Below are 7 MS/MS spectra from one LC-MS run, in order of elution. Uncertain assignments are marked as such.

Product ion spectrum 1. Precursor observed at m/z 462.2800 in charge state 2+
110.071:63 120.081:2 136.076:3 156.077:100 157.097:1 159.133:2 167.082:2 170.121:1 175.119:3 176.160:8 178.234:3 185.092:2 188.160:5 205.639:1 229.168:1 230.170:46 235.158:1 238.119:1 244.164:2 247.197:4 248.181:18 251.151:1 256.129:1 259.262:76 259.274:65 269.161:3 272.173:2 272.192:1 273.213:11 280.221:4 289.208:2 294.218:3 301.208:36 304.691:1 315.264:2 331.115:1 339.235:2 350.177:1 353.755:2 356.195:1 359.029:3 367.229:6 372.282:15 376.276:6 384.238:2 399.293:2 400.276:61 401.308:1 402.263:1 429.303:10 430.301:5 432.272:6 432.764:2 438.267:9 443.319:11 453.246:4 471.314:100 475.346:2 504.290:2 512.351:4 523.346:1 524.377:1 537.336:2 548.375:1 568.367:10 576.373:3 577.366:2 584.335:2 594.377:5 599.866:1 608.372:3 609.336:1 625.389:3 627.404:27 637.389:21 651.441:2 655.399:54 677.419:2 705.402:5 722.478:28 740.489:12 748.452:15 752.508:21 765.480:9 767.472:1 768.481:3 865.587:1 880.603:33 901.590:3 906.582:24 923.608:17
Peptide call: [TMT6plex]-AVAPSIH
Chance of being right: 98%
Marked peaks: 471.314 [b(3)+]; 156.077 [y(1)+]; 110.071 [imm(H)]; 400.276 [b(2)+]; 655.399 [b(5)+]; 230.170 [tag ion]; 301.208 [b(1)+]; 627.404 [a(5)+]; 637.389 [b(5)-H2O+]; 372.282 [a(2)+]; 740.489 [a(6)+]; 273.213 [a(1)+]; 443.319 [a(3)+]; 568.367 [b(4)+]; 453.246 [y(4)+]; 269.161 [y(2)+]; 768.481 [b(6)+]; 185.092 [internal-PS]; 167.082 [internal-PS-H2O]; 251.151 [y(2)-H2O+]; 157.097 [internal-PS-CO]; 256.129 [internal-APS]; 356.195 [y(3)+]; 238.119 [internal-APS-H2O]

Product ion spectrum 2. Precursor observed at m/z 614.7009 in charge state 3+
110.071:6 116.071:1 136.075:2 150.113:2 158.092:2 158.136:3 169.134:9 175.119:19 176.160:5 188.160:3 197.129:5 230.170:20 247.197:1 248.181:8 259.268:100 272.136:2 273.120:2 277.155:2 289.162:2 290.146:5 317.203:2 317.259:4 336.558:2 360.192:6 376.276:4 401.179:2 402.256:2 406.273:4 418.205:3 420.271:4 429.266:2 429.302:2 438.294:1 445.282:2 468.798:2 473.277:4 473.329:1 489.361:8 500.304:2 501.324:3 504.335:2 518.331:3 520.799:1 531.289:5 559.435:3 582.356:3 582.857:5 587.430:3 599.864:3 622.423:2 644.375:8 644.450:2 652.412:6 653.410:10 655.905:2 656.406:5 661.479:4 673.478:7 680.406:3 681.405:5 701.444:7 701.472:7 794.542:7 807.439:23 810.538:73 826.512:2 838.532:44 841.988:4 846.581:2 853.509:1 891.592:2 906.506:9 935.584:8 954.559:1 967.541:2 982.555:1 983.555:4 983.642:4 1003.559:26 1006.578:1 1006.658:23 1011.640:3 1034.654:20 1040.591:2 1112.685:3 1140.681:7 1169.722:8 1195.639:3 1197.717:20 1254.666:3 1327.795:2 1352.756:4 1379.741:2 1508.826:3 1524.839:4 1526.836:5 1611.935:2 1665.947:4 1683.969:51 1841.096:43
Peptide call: [TMT6plex]-K[TMT6plex]GGHPVYLIQN[Deamidated]R at M+1
Chance of being right: 80%
Close rivals: [TMT6plex]-K[TMT6plex]GGHPVYLIQ[Deamidated]NR at M+1 (confidence 10%)
Marked peaks (top candidate): 810.538 [a(4)+]; 838.532 [b(4)+]; 1003.559 [y(8)+]; 1006.658 [a(6)+]; 807.439 [y(6)+]; 230.170 [tag ion]; 1034.654 [b(6)+]; 1197.717 [b(7)+]; 175.119 [y(1)+]; 906.506 [y(7)+]; 1169.722 [a(7)+]; 644.375 [y(5)+]; 935.584 [b(5)+]; 673.478 [a(3)+]; 701.472 [b(3)+]; 360.192 [internal-PVY]; 110.071 [imm(H)]; 531.289 [y(4)+]; 656.406 [b(8)++ M+1]; 290.146 [y(2)+]; 473.277 [internal-PVYL]; 559.435 [a(1)+]; 1254.666 [y(11)+]; 587.430 [b(1)+]; 418.205 [y(3)+]; 401.179 [y(3)-NH3+]; 272.136 [y(2)-H2O+]; 158.092 [y(1)-NH3+]; 136.075 [imm(Y)]; 655.905 [b(8)++]; 644.450 [b(2)+]; 273.120 [y(2)-NH3+]

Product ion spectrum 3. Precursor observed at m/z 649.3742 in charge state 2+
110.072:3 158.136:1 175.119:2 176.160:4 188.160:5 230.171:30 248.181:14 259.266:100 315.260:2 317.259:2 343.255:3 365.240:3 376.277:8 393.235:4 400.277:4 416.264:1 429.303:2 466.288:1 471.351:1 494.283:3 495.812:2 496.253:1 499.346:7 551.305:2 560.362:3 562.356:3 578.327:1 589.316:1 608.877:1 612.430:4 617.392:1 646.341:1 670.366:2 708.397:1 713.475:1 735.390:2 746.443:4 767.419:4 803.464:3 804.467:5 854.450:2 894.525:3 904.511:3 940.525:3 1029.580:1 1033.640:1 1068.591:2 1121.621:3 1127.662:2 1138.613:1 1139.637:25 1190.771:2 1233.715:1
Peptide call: [TMT6plex]-YTGPSWK[TMT6plex] at M+1
Chance of being right: 65%
Marked peaks: 230.171 [tag ion]; 376.277 [y(1)+]; 804.467 [y(5)+ M+1]; 393.235 [b(1)+]; 746.443 [y(4)+]; 904.511 [y(6)+]; 365.240 [a(1)+]; 494.283 [b(2)+]; 562.356 [y(2)+]; 803.464 [y(5)+]; 551.305 [b(3)+]; 735.390 [b(5)+]; 466.288 [a(2)+]

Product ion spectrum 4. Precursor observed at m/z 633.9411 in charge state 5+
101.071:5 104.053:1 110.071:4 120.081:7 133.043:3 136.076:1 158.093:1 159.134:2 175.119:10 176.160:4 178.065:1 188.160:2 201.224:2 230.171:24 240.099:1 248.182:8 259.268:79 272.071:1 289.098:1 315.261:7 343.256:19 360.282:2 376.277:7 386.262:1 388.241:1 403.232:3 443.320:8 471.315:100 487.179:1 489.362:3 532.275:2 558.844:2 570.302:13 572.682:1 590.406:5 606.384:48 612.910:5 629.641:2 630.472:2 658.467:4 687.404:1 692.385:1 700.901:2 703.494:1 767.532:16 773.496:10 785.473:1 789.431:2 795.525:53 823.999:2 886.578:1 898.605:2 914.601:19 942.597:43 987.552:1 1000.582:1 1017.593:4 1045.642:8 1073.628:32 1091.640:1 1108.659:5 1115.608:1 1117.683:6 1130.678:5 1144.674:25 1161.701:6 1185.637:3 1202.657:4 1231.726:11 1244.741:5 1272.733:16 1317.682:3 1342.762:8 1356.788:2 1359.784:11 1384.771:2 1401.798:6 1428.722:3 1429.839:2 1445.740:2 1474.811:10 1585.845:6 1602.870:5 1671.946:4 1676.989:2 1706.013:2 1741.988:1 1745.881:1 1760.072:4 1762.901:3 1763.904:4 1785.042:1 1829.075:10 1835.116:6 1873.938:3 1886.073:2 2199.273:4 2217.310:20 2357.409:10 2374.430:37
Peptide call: [TMT6plex]-K[TMT6plex]AHFMAQQC[Carbamidomethyl]QDQTLK[TMT6plex]QELDR at M+3
Chance of being right: 98%
Marked peaks: 795.525 [b(3)+]; 942.597 [b(4)+]; 1073.628 [b(5)+]; 1144.674 [b(6)+]; 230.171 [tag ion]; 914.601 [a(4)+]; 767.532 [a(3)+]; 1272.733 [b(7)+]; 1231.726 [y(8)+]; 1359.784 [y(9)+]; 1474.811 [y(10)+]; 175.119 [y(1)+]; 1342.762 [y(9)-NH3+]; 1045.642 [a(5)+]; 120.081 [imm(F)]; 1585.845 [y(11)-NH3+]; 1244.741 [a(7)+]; 1602.870 [y(11)+]; 1130.678 [y(7)+]; 101.071 [imm(Q)]; 1763.904 [y(12)+ M+1]; 658.467 [b(2)+]; 1017.593 [y(6)+]; 110.071 [imm(H)]; 1873.938 [y(13)-NH3+]; 403.232 [y(3)+]; 133.043 [imm(C(cam))]; 1762.901 [y(12)+]; 630.472 [a(2)+]; 532.275 [y(4)+]; 700.901 [b(8)++]; 692.385 [b(8)-NH3++]; 1745.881 [y(12)-NH3+]; 104.053 [imm(M)]; 158.093 [y(1)-NH3+]

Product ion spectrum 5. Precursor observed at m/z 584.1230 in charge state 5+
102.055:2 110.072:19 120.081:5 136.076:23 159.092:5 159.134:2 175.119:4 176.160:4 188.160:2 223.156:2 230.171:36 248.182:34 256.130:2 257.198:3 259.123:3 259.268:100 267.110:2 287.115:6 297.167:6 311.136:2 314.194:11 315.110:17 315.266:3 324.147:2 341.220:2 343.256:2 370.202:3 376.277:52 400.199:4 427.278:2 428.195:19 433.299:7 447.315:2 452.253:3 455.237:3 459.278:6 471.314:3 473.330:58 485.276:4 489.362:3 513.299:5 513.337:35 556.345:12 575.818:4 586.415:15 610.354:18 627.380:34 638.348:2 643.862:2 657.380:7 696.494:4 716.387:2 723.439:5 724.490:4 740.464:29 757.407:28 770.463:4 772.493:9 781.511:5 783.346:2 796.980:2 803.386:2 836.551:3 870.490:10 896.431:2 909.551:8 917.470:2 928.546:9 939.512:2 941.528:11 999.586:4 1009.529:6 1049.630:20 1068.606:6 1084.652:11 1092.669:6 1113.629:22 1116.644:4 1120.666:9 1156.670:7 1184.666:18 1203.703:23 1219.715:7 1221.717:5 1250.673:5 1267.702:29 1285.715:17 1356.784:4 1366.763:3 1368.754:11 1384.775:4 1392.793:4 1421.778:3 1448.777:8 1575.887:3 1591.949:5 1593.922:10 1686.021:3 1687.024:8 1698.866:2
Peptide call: [TMT6plex]-K[TMT6plex]HGM[Oxidation]ANATYVTGTAEHWLPK[TMT6plex] at M+1
Chance of being right: 99%
Marked peaks: 473.330 [y(2)+]; 376.277 [y(1)+]; 230.171 [tag ion]; 1267.702 [y(9)+]; 136.076 [imm(Y)]; 1113.629 [b(6)+]; 1049.630 [b(6)-CH4SO+]; 110.072 [imm(H)]; 1184.666 [b(7)+]; 1285.715 [b(8)+]; 586.415 [y(3)+]; 1368.754 [y(10)+]; 772.493 [y(4)+]; 1120.666 [b(7)-CH4SO+]; 928.546 [b(4)+]; 909.551 [y(5)+]; 1448.777 [b(9)+]; 1156.670 [a(7)+]; 1250.673 [y(9)-NH3+]; 159.092 [imm(W)]; 1221.717 [b(8)-CH4SO+]; 781.511 [b(3)+]; 696.494 [a(2)+]; 1384.775 [b(9)-CH4SO+]; 724.490 [b(2)+]; 999.586 [b(5)+]; 939.512 [b(14)++]; 102.055 [imm(E)]

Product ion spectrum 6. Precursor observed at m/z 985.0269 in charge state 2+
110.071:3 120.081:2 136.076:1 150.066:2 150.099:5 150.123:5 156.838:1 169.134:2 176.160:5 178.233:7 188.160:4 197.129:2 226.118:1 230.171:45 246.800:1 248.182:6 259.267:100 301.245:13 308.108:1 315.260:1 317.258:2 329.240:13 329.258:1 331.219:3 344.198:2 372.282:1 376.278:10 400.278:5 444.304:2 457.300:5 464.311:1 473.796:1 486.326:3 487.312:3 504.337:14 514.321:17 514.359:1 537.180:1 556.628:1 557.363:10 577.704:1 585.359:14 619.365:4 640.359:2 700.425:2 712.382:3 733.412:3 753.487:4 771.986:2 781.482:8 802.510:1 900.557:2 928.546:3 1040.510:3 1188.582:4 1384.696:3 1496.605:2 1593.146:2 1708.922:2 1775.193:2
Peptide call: [TMT6plex]-VAGGAPVFFC[Carbamidomethyl]NDQK[TMT6plex] at M+1
Chance of being right: 99%
Marked peaks: 230.171 [tag ion]; 514.321 [b(4)+]; 504.337 [y(2)+]; 585.359 [b(5)+]; 301.245 [a(1)+]; 329.240 [b(1)+]; 557.363 [a(5)+]; 376.278 [y(1)+]; 781.482 [b(7)+]; 400.278 [b(2)+]; 457.300 [b(3)+]; 619.365 [y(3)+]; 753.487 [a(7)+]; 733.412 [y(4)+]; 1040.510 [y(6)+]; 928.546 [b(8)+]; 486.326 [y(2)-H2O+]; 487.312 [y(2)-NH3+]; 900.557 [a(8)+]; 120.081 [imm(F)]; 344.198 [internal-PVF]; 372.282 [a(2)+]; 537.180 [internal-FC[Carbamidomethyl]ND]; 226.118 [internal-GAP]

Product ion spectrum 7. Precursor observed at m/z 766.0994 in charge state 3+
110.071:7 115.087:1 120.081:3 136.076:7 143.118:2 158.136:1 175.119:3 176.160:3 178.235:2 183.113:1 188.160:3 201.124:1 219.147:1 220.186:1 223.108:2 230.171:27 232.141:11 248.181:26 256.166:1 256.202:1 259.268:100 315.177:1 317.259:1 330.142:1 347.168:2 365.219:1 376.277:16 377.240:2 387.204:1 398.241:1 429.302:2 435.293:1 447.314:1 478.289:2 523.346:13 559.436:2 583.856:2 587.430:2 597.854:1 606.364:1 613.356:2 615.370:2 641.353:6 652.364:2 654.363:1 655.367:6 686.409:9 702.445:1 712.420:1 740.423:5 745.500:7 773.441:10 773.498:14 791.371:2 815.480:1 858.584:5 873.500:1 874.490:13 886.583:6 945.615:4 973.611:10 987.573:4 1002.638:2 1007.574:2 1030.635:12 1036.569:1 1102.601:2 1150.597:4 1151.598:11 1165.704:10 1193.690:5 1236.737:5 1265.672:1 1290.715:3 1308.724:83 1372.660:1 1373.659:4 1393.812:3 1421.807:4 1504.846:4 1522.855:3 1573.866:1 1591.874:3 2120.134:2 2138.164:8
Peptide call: [TMT6plex]-K[TMT6plex]GELSGYDITSYFK[TMT6plex] at M+1
Chance of being right: 99%
Marked peaks: 1308.724 [b(8)+]; 230.171 [tag ion]; 376.277 [y(1)+]; 773.498 [b(3)+]; 523.346 [y(2)+]; 874.490 [y(5)+]; 1030.635 [b(6)+]; 773.441 [y(4)+]; 973.611 [b(5)+]; 1165.704 [a(7)+]; 686.409 [y(3)+]; 745.500 [a(3)+]; 136.076 [imm(Y)]; 886.583 [b(4)+]; 858.584 [a(4)+]; 1193.690 [b(7)+]; 945.615 [a(5)+]; 1504.846 [b(10)-H2O+]; 987.573 [y(6)+]; 1421.807 [b(9)+]; 120.081 [imm(F)]; 1522.855 [b(10)+]; 1591.874 [b(11)-H2O+]; 1290.715 [b(8)-H2O+]; 1393.812 [a(9)+]; 587.430 [b(1)+]; 1102.601 [y(7)+]; 559.436 [a(1)+]; 1002.638 [a(6)+]; 201.124 [internal-LS]; 1265.672 [y(8)+]; 183.113 [internal-LS-H2O]

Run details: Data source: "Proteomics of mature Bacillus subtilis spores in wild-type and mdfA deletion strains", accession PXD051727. The sample material stems from Bacillus subtilis PY79. Protease: trypsin. Instrument: Orbitrap Fusion.